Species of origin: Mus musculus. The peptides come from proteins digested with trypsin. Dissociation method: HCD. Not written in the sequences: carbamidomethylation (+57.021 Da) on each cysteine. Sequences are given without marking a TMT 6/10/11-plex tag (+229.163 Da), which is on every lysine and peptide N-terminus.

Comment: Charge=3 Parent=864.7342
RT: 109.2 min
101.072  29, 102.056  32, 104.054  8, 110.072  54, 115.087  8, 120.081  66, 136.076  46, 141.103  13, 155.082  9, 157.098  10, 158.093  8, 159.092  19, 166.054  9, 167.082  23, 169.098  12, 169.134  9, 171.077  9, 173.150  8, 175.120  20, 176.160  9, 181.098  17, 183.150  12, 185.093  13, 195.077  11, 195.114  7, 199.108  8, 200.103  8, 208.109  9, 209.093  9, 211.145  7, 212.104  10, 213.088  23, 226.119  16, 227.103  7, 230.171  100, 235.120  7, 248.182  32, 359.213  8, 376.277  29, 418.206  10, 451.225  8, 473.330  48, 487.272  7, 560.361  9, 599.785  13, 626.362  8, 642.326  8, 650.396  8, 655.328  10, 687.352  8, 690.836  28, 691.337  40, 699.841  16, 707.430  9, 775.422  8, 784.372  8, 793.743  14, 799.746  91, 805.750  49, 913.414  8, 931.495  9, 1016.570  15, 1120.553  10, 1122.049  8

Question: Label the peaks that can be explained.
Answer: y1 +K at 376.277; y2 +P at 473.330; y3 +S at 560.361; y4 +F at 707.430; y7 +PPD at 1016.570; b1 +E at 359.213; b5²⁺ at 451.225; b8-H3PO4²⁺ at 599.785; immonium E at 102.056; immonium M at 104.054; immonium F at 120.081; tag ion at 230.171

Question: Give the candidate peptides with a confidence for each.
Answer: EECPRPMS(ph)IS(ph)PPDFSPK
ID confidence: 0.98

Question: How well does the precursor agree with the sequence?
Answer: The m/z calculates to 864.7275, so the error is +7.7 ppm.

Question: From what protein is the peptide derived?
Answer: Microtubule-associated protein 1B (Map1b, P14873), residues 1607 to 1623.

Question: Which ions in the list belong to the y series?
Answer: y1, y2, y3, y4 and y7.